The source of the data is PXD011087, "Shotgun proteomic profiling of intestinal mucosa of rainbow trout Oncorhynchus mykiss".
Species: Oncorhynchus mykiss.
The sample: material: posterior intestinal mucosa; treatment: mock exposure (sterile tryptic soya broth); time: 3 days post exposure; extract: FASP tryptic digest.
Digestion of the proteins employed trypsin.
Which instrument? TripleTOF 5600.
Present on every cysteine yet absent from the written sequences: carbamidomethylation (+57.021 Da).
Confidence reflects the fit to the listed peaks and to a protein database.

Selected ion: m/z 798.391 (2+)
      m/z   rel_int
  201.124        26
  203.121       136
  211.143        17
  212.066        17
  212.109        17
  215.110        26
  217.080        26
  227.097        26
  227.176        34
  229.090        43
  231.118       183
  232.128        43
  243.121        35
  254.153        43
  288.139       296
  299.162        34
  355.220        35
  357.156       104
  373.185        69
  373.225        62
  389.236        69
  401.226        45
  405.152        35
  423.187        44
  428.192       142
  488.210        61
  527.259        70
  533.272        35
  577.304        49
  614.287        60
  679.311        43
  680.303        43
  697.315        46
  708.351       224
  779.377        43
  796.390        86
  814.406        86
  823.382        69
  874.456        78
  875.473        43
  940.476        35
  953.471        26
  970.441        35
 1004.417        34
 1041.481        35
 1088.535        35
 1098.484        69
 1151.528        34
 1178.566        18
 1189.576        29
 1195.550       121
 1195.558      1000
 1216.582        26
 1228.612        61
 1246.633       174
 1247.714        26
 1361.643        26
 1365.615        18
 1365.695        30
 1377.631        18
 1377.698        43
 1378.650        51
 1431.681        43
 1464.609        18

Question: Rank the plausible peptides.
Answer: MVGIPGAFDMMLTGR (0.99)

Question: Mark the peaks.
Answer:
mz,ion
577.304,y5
708.351,y6
823.382,y7
970.441,y8
1041.481,y9
1195.558,y11
231.118,b2
288.139,b3
401.226,b4
215.110,y2-NH3
203.121,a2
373.225,a4
211.143,IP internal
373.185,PGAF internal
488.210,PGAFD internal